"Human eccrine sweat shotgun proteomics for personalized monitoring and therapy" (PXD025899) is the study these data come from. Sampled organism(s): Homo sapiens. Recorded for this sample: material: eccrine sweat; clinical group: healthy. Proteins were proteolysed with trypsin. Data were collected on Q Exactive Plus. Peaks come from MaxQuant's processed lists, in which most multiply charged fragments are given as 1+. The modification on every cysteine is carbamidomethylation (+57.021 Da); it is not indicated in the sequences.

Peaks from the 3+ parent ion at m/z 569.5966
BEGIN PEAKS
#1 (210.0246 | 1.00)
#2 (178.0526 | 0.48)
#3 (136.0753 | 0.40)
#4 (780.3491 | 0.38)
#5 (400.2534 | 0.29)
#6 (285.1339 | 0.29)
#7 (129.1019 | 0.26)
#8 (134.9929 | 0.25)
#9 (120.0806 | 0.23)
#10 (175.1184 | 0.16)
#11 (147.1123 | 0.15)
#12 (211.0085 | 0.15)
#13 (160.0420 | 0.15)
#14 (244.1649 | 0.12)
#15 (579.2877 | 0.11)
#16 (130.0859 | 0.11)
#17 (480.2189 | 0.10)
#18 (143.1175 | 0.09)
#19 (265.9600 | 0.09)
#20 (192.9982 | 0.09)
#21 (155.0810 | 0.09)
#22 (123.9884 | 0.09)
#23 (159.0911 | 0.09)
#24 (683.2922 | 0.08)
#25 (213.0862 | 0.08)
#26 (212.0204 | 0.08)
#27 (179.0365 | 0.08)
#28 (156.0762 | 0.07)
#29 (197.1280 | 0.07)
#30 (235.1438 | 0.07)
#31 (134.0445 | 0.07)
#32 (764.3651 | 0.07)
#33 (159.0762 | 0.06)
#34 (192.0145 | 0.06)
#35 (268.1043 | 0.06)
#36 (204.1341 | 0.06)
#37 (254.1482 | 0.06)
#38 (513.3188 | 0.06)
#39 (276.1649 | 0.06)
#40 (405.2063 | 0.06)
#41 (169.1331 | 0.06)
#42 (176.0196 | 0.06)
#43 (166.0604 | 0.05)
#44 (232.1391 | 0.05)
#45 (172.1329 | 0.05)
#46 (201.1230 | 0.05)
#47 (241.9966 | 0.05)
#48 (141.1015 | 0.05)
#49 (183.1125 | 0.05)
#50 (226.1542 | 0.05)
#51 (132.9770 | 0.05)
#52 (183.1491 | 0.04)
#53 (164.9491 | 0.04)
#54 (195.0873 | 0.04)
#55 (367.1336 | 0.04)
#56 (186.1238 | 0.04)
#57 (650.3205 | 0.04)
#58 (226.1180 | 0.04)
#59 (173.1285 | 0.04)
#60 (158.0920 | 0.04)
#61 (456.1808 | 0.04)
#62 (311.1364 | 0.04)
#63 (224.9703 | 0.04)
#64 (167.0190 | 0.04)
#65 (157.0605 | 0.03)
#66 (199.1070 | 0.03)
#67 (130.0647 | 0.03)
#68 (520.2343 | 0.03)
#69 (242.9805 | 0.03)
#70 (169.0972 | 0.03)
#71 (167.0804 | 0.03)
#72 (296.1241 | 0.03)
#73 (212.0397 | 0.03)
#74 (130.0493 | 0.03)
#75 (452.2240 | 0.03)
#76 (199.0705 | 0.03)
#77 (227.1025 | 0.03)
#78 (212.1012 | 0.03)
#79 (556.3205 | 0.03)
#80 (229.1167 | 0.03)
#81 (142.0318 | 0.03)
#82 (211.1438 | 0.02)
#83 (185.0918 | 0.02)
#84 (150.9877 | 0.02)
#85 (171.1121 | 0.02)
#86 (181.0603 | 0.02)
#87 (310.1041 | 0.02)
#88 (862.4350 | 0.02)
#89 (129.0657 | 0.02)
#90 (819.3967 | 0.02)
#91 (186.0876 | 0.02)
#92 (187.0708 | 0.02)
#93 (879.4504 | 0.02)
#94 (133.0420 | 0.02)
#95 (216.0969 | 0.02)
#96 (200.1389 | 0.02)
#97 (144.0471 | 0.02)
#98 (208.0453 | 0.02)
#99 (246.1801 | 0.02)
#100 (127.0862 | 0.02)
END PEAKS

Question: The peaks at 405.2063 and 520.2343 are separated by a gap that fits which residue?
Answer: The two peaks differ by 115.0280; this matches aspartate (D), residue mass 115.0269.

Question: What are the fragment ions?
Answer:
mz,ion
175.1184,y(1)+ +R
276.1649,y(2)+ +T
405.2063,y(3)+ +E
520.2343,y(4)+ +D
683.2922,y(5)+ +Y
780.3491,y(6)+ +P
195.0873,b(2)+ +HG
367.1336,b(4)+ +GD
480.2189,b(5)+ +L
579.2877,b(6)+ +V
650.3205,b(7)+ +A
764.3651,b(8)+ +N
158.0920,y(1)-NH3+
452.2240,a(5)+
136.0753,imm(Y)

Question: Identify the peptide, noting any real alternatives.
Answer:
1. HGGDLVANYPYDETR, probability 0.99

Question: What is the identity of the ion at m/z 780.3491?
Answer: m/z 780.3491 = y(6)+; the last 6 residues (PYDETR), charge 1+.

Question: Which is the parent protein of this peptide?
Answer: Carboxypeptidase E (CPE, P16870), residues 248 to 262.

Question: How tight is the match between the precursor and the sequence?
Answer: The deviation from the calculated m/z of 569.5971 is -1.0 ppm.